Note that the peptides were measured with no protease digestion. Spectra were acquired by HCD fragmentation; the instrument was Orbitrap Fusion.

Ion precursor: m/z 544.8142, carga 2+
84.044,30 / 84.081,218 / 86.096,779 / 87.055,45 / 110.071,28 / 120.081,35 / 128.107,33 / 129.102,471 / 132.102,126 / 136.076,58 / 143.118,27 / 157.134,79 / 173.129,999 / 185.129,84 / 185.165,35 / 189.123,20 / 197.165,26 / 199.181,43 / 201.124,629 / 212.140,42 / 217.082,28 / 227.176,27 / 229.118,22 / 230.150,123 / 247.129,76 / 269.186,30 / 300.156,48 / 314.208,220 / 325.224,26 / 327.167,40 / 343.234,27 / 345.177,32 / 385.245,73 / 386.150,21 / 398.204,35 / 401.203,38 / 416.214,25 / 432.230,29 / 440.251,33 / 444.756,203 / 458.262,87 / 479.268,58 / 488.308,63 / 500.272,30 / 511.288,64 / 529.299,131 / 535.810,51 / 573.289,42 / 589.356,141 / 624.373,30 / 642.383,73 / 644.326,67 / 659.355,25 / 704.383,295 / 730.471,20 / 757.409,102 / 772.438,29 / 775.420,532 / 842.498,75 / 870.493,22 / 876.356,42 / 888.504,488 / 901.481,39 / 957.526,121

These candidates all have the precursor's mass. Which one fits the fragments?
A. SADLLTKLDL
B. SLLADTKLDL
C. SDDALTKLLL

SLLADTKLDL, choice B.

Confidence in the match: 0.99
Peak annotations: imm(K-NH3) at 84.081, imm(L/I) at 86.096, y1 at 132.102, internal LA-CO at 157.134, a2 at 173.129, internal LA at 185.129, internal LL-CO at 199.181, b2 at 201.124, internal TK-H2O at 212.140, internal DT at 217.082, internal LL at 227.176, y2-H2O at 229.118, internal TK at 230.150, y2 at 247.129, internal LAD at 300.156, b3 at 314.208, internal TKL-H2O at 325.224, internal DTK-H2O at 327.167, internal TKL at 343.234, internal DTK at 345.177, b4 at 385.245, internal LADT at 401.203, internal ADTK at 416.214, y8++ at 444.756, internal DTKL at 458.262, b9++ at 479.268, y4 at 488.308, b5 at 500.272, p-H2O++ at 535.810, y5 at 589.356, y6 at 704.383, y7-H2O at 757.409, y7 at 775.420, b8 at 842.498, y8-H2O at 870.493, y8 at 888.504, b9 at 957.526